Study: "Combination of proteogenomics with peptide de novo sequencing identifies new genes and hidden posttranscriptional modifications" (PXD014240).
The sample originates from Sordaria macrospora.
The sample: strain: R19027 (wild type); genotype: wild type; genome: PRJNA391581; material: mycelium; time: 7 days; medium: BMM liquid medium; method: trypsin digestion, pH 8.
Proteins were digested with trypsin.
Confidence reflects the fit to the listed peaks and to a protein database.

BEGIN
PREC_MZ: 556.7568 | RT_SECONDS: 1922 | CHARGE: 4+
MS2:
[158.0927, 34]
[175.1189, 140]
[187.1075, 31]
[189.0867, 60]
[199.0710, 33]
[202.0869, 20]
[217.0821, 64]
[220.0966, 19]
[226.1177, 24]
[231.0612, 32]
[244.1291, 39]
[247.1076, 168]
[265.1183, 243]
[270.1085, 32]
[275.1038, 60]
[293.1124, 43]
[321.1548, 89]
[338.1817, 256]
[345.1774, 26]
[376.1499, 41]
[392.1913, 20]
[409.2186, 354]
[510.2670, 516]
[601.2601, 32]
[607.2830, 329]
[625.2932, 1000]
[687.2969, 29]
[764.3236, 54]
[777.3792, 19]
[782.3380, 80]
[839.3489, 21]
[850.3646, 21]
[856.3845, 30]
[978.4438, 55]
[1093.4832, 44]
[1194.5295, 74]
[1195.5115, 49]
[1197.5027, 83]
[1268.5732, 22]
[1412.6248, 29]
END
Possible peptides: {"EYTDKYGKDDVDGIDTAYR": "high"}
Bond coverage: 6 of 18
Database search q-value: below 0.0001
Source protein: Alanine--tRNA ligase (ALA1, A0A8S8ZG11)
Residues: 422-440
Observed mass: 2222.998 Da
Order taken from the database: E1-Y2, T3-I14
Peak labels:
158.0927 y1-NH3+
175.1189 y1+
189.0867 int(TD-CO)
199.0710 int(TD-H2O)
217.0821 int(TD)
231.0612 int(DD)
244.1291 int(DK)
265.1183 a2+
275.1038 b2-H2O+
293.1124 b2+
321.1548 y2-NH3+
338.1817 y2+
345.1774 int(TDK)
376.1499 b3-H2O+
392.1913 y3-NH3+
409.2186 y3+
510.2670 y4+
607.2830 y5-H2O+
625.2932 y5+
782.3380 b6-H2O+
839.3489 b7-H2O+
1197.5027 b10-H2O+